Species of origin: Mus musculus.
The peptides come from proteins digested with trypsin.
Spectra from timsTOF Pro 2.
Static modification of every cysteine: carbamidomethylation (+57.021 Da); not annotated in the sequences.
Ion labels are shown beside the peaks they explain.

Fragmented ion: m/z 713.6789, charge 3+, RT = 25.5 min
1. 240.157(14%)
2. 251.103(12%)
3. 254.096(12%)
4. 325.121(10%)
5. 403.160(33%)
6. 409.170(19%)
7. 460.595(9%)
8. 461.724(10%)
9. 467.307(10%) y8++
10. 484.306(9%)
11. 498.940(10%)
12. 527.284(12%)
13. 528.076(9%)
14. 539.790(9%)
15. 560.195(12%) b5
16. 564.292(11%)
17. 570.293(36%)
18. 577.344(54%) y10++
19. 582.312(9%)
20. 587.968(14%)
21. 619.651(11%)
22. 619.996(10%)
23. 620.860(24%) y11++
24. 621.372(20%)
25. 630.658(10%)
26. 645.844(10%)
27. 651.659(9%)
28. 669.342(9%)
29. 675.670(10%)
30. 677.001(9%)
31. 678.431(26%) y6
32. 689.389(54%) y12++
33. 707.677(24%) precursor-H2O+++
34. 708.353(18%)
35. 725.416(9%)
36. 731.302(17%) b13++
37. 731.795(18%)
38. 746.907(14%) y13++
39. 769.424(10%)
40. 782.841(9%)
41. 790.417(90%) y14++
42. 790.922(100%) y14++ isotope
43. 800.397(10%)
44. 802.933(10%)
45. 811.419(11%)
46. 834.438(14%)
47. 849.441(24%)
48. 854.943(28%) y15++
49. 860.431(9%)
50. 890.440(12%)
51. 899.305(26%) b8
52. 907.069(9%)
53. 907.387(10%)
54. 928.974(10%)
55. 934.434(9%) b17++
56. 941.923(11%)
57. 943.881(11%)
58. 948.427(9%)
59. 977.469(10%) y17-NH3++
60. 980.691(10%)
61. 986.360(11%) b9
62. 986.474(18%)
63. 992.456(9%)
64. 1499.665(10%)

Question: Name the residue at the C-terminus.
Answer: R = arginine.

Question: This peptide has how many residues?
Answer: Residue count: 19.

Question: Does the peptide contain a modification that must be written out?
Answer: Yes. To report: cyclisation to pyroglutamate on the N-terminus.

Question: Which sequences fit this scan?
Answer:
1. [Gln->pyro-Glu]-QGDFESDHSGYVRPLPVPR: confident

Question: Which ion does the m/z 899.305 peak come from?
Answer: The peak at m/z 899.305 comes from b8, that is, the first 8 residues (QGDFESDH), charge 1+.